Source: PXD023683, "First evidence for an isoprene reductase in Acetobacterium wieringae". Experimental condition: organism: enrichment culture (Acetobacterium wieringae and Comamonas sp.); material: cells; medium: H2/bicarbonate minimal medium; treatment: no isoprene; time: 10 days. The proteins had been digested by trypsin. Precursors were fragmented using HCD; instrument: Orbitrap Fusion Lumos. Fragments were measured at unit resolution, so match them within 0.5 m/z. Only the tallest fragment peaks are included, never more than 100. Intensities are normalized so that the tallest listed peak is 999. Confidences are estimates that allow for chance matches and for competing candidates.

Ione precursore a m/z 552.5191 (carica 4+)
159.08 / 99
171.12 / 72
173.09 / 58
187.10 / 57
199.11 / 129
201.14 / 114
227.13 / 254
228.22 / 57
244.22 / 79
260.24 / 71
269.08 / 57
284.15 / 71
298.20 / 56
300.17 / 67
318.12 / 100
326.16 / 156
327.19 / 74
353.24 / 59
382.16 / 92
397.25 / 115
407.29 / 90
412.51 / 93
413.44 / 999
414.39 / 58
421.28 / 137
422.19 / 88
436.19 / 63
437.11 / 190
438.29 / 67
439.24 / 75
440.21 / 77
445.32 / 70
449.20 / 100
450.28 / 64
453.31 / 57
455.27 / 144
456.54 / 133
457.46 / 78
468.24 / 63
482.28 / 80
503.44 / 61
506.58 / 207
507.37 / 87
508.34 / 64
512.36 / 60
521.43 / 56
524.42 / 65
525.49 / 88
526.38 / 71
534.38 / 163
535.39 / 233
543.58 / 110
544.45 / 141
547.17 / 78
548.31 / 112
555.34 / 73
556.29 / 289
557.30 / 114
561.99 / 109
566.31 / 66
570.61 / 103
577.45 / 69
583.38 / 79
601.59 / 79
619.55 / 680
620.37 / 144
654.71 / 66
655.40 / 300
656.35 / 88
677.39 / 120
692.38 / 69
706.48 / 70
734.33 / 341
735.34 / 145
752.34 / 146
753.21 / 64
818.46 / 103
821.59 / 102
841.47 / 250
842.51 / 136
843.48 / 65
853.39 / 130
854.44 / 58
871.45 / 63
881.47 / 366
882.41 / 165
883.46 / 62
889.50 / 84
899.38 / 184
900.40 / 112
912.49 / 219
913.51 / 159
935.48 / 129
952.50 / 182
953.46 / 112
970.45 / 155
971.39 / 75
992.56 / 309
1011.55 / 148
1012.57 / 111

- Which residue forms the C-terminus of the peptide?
  Lysine (K)

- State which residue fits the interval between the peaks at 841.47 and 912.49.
  For a gap of 71.02, the match is alanine (A), with residue mass 71.04.

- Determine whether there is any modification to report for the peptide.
  None to report.

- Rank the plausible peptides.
  EAEHVEGFAPEVAWVTHGGGK (99%)

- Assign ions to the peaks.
  318.12,y4
455.27,y5
556.29,y6
655.40,y7
841.47,y8
421.28,y8 2+
912.49,y9
1011.55,y10
506.58,y10 2+
619.55,y12 2+
413.44,y12 3+
821.59,y16 2+
201.14,b2
566.31,b5
752.34,b7
899.38,b8
970.45,b9
534.38,b10 2+
187.10,y2-NH3
300.17,y4-H2O
449.20,b4-H2O
734.33,b7-H2O
881.47,b8-H2O
173.09,a2
439.24,a4
159.08,immonium W
557.30,y6 13C
656.35,y7 13C
735.34,b7-H2O 13C
753.21,b7 13C
842.51,y8 13C
882.41,b8-H2O 13C
900.40,b8 13C
913.51,y9 13C
971.39,b9 13C
1012.57,y10 13C

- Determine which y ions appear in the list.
  y4, y5, y6, y7, y8, y9, y10, y12 and y16.

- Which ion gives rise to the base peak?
  At m/z 413.44: y12 3+, corresponding to the last 12 residues (PEVAWVTHGGGK), charge 3+.

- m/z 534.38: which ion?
  The peak at m/z 534.38 is b10 2+: the first 10 residues (EAEHVEGFAP), charge 2+.

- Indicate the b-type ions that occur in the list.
  b2, b5, b7, b8, b9 and b10.